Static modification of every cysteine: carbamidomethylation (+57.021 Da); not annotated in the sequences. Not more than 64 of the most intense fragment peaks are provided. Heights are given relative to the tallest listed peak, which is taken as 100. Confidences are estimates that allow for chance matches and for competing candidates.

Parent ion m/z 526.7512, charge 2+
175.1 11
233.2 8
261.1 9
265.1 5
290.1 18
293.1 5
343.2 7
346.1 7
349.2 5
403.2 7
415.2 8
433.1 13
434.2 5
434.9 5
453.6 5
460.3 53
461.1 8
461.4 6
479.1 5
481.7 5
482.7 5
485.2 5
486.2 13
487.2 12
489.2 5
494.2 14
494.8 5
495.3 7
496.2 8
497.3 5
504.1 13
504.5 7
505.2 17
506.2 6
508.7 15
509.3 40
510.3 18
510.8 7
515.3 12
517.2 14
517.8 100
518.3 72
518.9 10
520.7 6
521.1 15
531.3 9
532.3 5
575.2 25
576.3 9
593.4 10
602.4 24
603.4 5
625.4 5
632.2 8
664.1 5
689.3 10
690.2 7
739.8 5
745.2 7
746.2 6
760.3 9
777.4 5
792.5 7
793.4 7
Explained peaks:
- 175.1: y1 +R
- 290.1: y2 +D
- 403.2: y3 +L
- 460.3: y4 +G
- 531.3: y5 +A
- 602.4: y6 +A
- 689.3: y7 +S
- 760.3: y8 +A
- 293.1: b2 +EY
- 593.4: b6
- 346.1: b3-H2O
- 433.1: b4-H2O
- 575.2: b6-H2O
- 632.2: b7-H2O
- 265.1: a2
- 494.2: a5
- 517.8: parent-H2O++
- 434.2: b4-H2O isotope
- 461.1: y4 isotope
- 576.3: b6-H2O isotope
- 603.4: y6 isotope
Candidate sequences:
* EYASAAGLDR (prob. 99%)
Modified residues: none | Elemental formula: C44H69N13O17 | Calculated monoisotopic mass: 1051.4934 Da | Mass error: -5.3 ppm | Intensity explained: 45% | Cleavages seen: 8 of 9 | Measured neutral mass: 1051.488 Da

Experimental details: The origin of the sample is Prymnesium parvum. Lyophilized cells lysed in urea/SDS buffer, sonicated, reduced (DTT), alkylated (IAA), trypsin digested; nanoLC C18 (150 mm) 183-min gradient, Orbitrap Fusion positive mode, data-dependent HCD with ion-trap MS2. Recorded for this sample: strain: 12B1; material: lyophilized cell pellet; extract: tryptic peptides (urea/SDS lysate). Peptides were produced with trypsin as the protease. MS/MS on Orbitrap Fusion, fragmentation by CID. Low-resolution MS/MS; allow 0.5 m/z on fragment masses.